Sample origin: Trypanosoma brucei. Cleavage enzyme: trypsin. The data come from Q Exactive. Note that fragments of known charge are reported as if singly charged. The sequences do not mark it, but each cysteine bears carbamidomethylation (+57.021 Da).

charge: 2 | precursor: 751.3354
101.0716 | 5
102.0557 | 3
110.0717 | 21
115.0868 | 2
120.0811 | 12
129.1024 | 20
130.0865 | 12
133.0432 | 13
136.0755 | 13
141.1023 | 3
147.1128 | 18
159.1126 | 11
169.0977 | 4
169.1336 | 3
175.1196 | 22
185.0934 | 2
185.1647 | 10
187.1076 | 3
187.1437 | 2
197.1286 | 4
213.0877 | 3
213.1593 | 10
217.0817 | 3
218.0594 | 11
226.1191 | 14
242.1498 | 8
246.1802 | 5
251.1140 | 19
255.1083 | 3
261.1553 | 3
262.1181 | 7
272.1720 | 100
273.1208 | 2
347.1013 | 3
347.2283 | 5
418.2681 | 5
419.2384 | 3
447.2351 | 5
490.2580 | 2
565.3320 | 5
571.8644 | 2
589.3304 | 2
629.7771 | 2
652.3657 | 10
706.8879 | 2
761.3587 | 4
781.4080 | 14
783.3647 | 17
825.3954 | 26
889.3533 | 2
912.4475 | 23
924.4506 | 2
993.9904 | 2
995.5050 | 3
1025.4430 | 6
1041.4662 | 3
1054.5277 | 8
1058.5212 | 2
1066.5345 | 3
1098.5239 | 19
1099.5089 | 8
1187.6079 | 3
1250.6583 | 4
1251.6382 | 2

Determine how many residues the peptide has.
Length: 14 residues.

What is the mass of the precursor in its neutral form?
First m/z − 1.00728, then × 2: 1500.656 Da.

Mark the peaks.
- 147.1128: y1
- 246.1802: y2
- 347.2283: y3
- 418.2681: y4
- 565.3320: y5
- 652.3657: y6
- 781.4080: y7
- 912.4475: y8
- 629.7771: y11++
- 187.1076: b2
- 129.1024: y1-H2O
- 130.0865: y1-NH3
- 169.0977: b2-H2O
- 226.1191: b3-H2O
- 159.1126: a2
- 347.1013: int. CGE
- 102.0557: imm. E
- 120.0811: imm. F
- 133.0432: imm. C(cam)

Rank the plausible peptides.
VSGCGEMESFATVK [99%]

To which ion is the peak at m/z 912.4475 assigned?
The peak at m/z 912.4475 belongs to y8, i.e. the last 8 residues (MESFATVK), charge 1+.

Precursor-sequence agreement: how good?
The theoretical value, m/z 751.3367, yields a relative error of -1.7 ppm.